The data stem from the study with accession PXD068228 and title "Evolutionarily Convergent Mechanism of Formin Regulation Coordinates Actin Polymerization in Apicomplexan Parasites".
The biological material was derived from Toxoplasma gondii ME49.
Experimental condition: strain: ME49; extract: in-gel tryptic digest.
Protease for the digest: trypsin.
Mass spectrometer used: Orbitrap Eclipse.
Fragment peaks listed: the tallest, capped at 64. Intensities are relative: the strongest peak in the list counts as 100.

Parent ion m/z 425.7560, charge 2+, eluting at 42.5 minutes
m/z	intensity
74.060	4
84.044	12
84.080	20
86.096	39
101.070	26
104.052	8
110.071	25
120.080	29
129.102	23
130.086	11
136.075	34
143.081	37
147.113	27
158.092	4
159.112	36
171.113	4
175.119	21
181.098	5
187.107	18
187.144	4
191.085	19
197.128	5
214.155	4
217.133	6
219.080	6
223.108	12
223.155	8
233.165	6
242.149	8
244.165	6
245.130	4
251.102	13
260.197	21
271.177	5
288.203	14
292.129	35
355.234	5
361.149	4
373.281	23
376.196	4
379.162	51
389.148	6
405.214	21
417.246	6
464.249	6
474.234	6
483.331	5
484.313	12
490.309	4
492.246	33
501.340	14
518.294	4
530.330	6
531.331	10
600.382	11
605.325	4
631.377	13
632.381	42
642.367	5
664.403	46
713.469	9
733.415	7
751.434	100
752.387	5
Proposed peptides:
#1 VSYQLLK [99%]
Mods: none | Calculated mass: 849.4960 Da | Mass error: +1.7 ppm | Matched intensity: 58% | Protein match: LETM1 family protein (TGME49_288400, S8EWP8) | Residues: 336-342 | Species: Toxoplasma gondii
Interpreted peaks: {"84.044": "immonium Q-NH3", "84.080": "immonium K-NH3", "86.096": "immonium L/I", "101.070": "immonium Q", "129.102": "y1-H2O", "130.086": "y1-NH3", "136.075": "immonium Y", "147.113": "y1", "159.112": "a2", "187.107": "b2", "260.197": "y2", "355.234": "QLL internal", "361.149": "SYQ-H2O internal", "373.281": "y3", "379.162": "SYQ internal", "405.214": "YQL internal", "417.246": "parent-NH3^2", "483.331": "y4-H2O", "484.313": "y4-NH3", "492.246": "SYQL internal", "501.340": "y4", "518.294": "YQLL internal", "664.403": "y5", "751.434": "y6"}